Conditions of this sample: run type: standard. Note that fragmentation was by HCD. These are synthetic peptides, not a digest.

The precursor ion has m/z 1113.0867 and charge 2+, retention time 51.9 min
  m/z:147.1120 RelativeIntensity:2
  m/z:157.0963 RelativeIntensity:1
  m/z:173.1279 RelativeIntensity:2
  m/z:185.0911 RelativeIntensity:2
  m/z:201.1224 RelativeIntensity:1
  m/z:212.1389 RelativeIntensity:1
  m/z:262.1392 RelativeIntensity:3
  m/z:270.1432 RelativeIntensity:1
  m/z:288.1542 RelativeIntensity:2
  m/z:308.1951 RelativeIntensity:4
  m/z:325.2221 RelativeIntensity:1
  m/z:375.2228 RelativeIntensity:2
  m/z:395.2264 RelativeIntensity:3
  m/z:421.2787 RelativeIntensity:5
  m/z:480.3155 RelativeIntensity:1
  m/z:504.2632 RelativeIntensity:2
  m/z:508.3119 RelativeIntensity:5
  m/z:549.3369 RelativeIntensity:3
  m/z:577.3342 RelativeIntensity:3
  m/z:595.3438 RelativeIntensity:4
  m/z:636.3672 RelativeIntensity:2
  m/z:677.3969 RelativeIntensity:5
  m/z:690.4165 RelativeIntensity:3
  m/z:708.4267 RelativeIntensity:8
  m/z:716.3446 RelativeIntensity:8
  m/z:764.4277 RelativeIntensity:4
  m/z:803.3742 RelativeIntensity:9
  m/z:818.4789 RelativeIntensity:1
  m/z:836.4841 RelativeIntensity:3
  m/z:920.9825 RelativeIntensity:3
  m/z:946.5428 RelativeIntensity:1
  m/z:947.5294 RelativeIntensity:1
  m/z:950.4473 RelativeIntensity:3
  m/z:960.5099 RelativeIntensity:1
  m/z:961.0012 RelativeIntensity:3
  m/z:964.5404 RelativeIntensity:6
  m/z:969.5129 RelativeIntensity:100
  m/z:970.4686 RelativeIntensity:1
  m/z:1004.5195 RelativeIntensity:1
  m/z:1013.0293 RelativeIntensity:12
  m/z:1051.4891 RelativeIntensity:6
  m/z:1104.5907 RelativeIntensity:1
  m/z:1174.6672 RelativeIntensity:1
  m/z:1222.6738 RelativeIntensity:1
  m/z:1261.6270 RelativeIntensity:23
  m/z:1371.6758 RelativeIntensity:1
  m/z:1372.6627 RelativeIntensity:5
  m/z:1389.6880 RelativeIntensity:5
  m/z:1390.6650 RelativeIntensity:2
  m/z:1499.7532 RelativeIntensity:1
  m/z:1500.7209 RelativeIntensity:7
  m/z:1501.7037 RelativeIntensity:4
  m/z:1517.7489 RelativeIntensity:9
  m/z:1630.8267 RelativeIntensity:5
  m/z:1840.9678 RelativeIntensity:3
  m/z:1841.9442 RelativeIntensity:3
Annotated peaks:
147.1120	y1
157.0963	SP-CO internal
173.1279	a2
185.0911	SP internal
201.1224	b2
262.1392	y2
270.1432	b3-H2O
288.1542	b3
308.1951	PPL internal
375.2228	y3
395.2264	ISPP internal
421.2787	PPLI internal
504.2632	y4
549.3369	PPLIQ internal
577.3342	b6-H2O
595.3438	b6
677.3969	PPLIQQ internal
690.4165	b7-H2O
708.4267	b7
716.3446	y6
803.3742	y7
818.4789	b8-H2O
836.4841	b8
920.9825	y16^2
946.5428	b9-H2O
950.4473	y8
960.5099	y17-H2O^2
961.0012	y17-NH3^2
964.5404	b9
969.5129	y17^2
1004.5195	y18-NH3^2
1013.0293	y18^2
1051.4891	y9
1174.6672	b11
1261.6270	y11
1371.6758	y12-H2O
1372.6627	y12-NH3
1389.6880	y12
1500.7209	y13-NH3
1517.7489	y13
1630.8267	y14
1840.9678	y16
Matches:
  SISPPLIQQPITFSPDEIDK, probability 99%
Mods: none
Molecular formula: C101H161N23O33
Precursor error: -1.7 ppm
Explained intensity: 90%
Neutral mass: 2224.159 Da